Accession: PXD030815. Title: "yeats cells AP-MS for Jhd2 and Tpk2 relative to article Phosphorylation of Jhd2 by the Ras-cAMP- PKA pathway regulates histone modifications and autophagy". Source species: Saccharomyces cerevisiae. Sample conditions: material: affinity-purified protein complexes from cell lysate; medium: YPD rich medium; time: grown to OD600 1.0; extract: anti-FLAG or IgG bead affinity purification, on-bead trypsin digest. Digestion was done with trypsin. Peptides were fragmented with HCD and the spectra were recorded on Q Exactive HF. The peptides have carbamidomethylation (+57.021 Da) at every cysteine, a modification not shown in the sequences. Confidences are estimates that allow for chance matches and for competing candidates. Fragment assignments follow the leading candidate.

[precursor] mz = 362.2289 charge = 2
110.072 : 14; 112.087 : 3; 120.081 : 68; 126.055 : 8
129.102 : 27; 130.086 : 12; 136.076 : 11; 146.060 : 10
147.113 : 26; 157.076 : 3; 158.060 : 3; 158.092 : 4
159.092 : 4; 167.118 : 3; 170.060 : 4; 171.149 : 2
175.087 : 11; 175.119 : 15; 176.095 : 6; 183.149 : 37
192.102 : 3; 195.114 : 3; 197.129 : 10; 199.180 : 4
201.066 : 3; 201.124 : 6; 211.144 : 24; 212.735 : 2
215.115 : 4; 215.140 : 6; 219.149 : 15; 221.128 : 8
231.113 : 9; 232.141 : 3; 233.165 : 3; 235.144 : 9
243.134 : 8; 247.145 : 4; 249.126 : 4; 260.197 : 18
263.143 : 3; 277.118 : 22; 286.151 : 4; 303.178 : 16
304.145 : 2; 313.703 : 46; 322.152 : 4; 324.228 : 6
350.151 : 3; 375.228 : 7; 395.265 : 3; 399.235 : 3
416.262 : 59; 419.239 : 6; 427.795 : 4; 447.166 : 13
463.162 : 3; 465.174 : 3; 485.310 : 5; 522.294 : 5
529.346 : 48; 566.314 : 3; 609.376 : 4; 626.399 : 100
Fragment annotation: 175.119 y1; 232.141 y2; 303.178 y3; 416.262 y4; 529.346 y5; 626.399 y6; 313.703 y6^2+; 195.114 b2; 158.092 y1-NH3; 215.115 y2-NH3; 286.151 y3-NH3; 399.235 y4-NH3; 609.376 y6-NH3; 167.118 a2; 324.228 int. PLL; 395.265 int. PLLA; 112.087 imm(R-NH3)
Peptide call: PPLLAGR
Confidence: 0.99
Other contenders: n/a
PTMs: none; Molecular formula: C33H58N10O8; Precursor mass error: -0.9 ppm; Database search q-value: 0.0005; Source protein: ATP-dependent RNA helicase HAS1 (HAS1, Q03532); Measured neutral mass: 722.443 Da; Specificity: one end was not made by the enzyme